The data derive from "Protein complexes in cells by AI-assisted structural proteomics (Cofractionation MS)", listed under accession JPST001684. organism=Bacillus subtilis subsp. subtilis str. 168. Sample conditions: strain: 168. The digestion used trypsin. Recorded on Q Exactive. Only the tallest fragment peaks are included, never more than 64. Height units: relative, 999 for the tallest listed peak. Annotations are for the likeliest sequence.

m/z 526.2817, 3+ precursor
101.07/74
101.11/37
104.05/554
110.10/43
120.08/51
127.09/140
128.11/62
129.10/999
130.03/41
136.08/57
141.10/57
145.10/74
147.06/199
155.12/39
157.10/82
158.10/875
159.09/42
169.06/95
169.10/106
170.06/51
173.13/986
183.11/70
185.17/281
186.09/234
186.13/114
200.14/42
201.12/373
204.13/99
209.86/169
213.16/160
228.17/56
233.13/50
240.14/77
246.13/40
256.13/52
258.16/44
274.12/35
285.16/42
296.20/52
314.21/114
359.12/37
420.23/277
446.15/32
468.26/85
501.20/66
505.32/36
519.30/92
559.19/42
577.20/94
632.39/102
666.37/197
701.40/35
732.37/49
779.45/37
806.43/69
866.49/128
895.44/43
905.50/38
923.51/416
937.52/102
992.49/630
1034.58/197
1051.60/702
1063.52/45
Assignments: 732.37 (y6) | 895.44 (y7 +Y) | 992.49 (y8 +P) | 1063.52 (y9 +A) | 201.12 (b2 +TV) | 314.21 (b3 +L) | 129.10 (y1-H2O) | 183.11 (b2-H2O) | 296.20 (b3-H2O) | 173.13 (a2) | 101.11 (immonium K) | 136.08 (immonium Y)
Possible peptides:
1. TVLVTAPYNEEGRK, probability 0.85
2. another sequence or form, probability 0.15
PTMs: none | Molecular formula: C69H113N19O23 | Monoisotopic mass: 1575.8257 Da | Precursor error: -1.5 ppm | Bonds covered: 6 of 13 | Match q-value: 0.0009 | From protein: Putative 2-hydroxyacid dehydrogenase YoaD (yoaD, O34815) | Organism: Bacillus subtilis | Observed mass: 1575.823 Da | Residues the ladder does not order: T1-V2, V4-T5, N9-K14